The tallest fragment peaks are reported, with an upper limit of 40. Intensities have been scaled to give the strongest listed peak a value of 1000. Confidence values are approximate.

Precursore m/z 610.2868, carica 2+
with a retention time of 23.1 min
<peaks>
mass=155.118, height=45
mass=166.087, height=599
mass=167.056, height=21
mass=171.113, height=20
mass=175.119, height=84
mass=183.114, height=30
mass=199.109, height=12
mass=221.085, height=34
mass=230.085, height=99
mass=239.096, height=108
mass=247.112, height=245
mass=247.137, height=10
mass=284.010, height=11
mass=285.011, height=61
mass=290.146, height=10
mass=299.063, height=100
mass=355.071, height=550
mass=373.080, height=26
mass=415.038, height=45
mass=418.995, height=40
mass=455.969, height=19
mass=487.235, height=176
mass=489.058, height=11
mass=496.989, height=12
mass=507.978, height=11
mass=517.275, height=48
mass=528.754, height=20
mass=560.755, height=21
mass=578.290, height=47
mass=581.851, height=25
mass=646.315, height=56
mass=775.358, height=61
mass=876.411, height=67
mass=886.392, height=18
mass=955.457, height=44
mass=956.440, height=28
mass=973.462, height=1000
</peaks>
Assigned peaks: 171.113 is internal PT-CO; 175.119 is y1; 183.114 is b2-CH4SO; 199.109 is internal PT; 247.112 is b2; 290.146 is y2; 487.235 is y8^2+; 517.275 is y4; 528.754 is y9-CH4SO^2+; 560.755 is y9^2+; 578.290 is prec-CH4SO^2+; 646.315 is y5; 775.358 is y6; 876.411 is y7; 955.457 is y8-H2O; 956.440 is y8-NH3; 973.462 is y8
Plausible peptides:
- VM(+15.99)PTEENIDR, confident
PTMs: oxidation on M2; Chemical formula: C49H82N14O20S; Calculated mass: 1218.5551 Da; Precursor error: +3.3 ppm; Intensity explained: 52%; Cleavages seen: 8 of 9; Observed mass: 1218.559 Da

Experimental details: Organism(s): Homo sapiens. How were the ions fragmented? By HCD.